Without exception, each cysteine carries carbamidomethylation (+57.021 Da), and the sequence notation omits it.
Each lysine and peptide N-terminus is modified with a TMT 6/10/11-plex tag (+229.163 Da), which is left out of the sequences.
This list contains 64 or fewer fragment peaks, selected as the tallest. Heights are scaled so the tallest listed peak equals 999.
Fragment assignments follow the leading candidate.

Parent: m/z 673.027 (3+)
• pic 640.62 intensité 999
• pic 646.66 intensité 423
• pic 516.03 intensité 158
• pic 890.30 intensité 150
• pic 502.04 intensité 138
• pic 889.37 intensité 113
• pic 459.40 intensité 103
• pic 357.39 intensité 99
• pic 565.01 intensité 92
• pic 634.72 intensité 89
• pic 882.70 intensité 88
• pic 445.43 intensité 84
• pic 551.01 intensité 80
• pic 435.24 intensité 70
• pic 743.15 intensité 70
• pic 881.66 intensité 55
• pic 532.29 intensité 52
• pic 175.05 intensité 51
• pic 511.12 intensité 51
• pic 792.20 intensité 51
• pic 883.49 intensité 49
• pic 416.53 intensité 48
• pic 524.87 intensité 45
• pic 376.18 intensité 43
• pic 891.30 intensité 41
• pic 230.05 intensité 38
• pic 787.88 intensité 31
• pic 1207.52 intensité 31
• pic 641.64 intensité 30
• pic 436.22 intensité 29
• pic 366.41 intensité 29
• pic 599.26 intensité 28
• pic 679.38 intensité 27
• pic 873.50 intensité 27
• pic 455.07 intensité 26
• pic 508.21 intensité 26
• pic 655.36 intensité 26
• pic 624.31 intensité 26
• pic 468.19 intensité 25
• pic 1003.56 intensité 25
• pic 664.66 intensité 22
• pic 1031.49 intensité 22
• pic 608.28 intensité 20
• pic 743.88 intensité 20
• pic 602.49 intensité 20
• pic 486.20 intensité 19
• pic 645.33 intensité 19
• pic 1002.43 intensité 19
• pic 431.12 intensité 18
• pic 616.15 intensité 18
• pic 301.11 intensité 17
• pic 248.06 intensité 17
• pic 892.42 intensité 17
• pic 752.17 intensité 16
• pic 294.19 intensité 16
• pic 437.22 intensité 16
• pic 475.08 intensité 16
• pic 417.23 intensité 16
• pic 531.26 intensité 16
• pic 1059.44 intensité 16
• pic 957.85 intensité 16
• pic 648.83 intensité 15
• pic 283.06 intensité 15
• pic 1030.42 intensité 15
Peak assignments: 175.05: y1, 435.24: y3, 889.37: y8, 445.43: y8 2+, 1002.43: y9, 502.04: y9 2+, 508.21: b5 2+, 565.01: b6 2+, 532.29: y4-H2O, 357.39: b3-H3PO4 2+, 459.40: b5-H3PO4 2+, 516.03: b6-H3PO4 2+, 1207.52: b7-H2O, 743.15: b11-H3PO4 2+, 640.62: prec-H3PO4 3+
Candidates, best first:
1) KGS(+79.97)FGLPGQGDFLR - 99%
PTMs: phosphorylation on S3
Intensity explained: 51%
Bond coverage: 4 of 13
From protein: Membrane-associated phosphatidylinositol transfer protein 2 (PITPNM2, Q9BZ72)
Species: Homo sapiens
Neutral mass: 2016.059 Da

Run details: Origin (species): Homo sapiens. The sample: material: liver biopsy; clinical group: chronic hepatitis C virus infection; treatment: before and after direct-acting antiviral therapy mixed in TMT plex. The measurements were made on Orbitrap Fusion. Fragment tolerance: 0.5 m/z.